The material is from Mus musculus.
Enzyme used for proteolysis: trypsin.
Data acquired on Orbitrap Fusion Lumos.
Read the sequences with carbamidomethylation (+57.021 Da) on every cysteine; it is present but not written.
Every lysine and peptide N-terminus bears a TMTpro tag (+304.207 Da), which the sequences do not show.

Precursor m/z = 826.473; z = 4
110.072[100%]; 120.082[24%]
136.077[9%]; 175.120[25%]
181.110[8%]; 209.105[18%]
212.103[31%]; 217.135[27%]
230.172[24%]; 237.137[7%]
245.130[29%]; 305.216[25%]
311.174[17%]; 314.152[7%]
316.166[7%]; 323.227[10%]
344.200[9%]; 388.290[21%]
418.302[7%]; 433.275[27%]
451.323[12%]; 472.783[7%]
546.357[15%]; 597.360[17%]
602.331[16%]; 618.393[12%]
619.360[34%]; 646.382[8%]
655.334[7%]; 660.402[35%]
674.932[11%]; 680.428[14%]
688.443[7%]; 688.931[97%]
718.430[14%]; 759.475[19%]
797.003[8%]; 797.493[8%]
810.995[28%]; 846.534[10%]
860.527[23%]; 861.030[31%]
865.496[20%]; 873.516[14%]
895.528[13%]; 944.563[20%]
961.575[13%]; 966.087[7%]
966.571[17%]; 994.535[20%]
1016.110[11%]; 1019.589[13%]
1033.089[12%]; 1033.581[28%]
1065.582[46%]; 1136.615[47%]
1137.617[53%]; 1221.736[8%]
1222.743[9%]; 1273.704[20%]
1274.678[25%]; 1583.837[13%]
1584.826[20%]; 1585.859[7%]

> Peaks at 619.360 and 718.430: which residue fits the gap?
The two peaks differ by 99.070; this matches valine (V), residue mass 99.068.

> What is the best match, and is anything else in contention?
QLNVNAKPFVPNVHAAEFVPSFLR (confidence 99%)

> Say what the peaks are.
{"110.072": "Imm-H", "120.082": "Imm-F", "175.120": "y1", "181.110": "int. HA-28", "209.105": "int. HA", "212.103": "int. PN", "217.135": "int. PF-28", "237.137": "int. VH", "245.130": "int. PF", "305.216": "intact tag", "311.174": "int. VPN", "344.200": "int. PFV", "433.275": "b1", "546.357": "b2", "602.331": "y5-17", "618.393": "int. NAK", "619.360": "y5", "660.402": "b3", "680.428": "b7-17^2", "688.931": "b7^2", "718.430": "y6", "759.475": "b4", "810.995": "b9^2", "860.527": "b10^2", "861.030": "b10^2 13C", "865.496": "y7", "873.516": "b5", "895.528": "b19^3", "944.563": "b6", "966.087": "b12^2", "994.535": "y8", "1065.582": "y9", "1136.615": "y10", "1137.617": "y10 13C", "1583.837": "y14"}

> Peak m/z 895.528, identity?
mz=895.528; ion=b19^3; description=the first 19 residues (QLNVNAKPFVPNVHAAEFV), charge 3+

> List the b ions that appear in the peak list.
b1, b2, b3, b4, b5, b6, b7, b9, b10, b12 and b19.

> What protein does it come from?
Eukaryotic peptide chain release factor GTP-binding subunit ERF3A (Gspt1, Q8R050), residues 68 to 91.

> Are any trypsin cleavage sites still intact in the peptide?
Missed cleavages: none.